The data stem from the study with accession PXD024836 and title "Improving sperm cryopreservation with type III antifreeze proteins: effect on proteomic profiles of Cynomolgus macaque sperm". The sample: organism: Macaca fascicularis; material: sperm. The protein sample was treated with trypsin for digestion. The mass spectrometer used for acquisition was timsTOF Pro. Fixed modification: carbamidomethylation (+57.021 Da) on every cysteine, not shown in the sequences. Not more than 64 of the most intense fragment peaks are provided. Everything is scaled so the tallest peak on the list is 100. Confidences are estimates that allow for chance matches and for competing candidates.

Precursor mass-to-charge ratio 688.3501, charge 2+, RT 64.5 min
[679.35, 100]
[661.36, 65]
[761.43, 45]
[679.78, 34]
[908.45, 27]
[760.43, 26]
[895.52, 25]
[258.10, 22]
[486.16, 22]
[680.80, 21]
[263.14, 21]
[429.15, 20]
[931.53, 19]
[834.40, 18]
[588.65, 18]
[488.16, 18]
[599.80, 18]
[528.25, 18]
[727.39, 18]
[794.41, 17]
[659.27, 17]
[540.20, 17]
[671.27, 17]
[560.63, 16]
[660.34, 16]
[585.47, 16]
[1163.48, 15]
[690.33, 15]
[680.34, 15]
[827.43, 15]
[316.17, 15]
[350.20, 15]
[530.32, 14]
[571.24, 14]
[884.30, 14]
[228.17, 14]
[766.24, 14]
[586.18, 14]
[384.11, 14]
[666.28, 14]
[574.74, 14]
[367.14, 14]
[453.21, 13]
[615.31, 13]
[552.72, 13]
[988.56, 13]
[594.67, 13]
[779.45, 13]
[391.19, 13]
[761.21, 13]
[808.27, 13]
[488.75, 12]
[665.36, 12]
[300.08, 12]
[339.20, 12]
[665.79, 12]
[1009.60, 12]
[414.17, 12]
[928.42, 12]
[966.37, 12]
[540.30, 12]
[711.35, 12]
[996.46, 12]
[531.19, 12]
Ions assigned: y4 530.32 | y5 661.36 | y6 760.43 | b2 258.10 | b4-NH3 429.15 | b5-NH3 486.16 | prec-H2O^2 679.35
Top hit: QEMGGIVMELIR
Probability correct: 0.90
Intensity explained: 23%; Bonds covered: 4 of 11; Residues whose order the peaks leave open: Q1-E2, M3-I6, E9-R12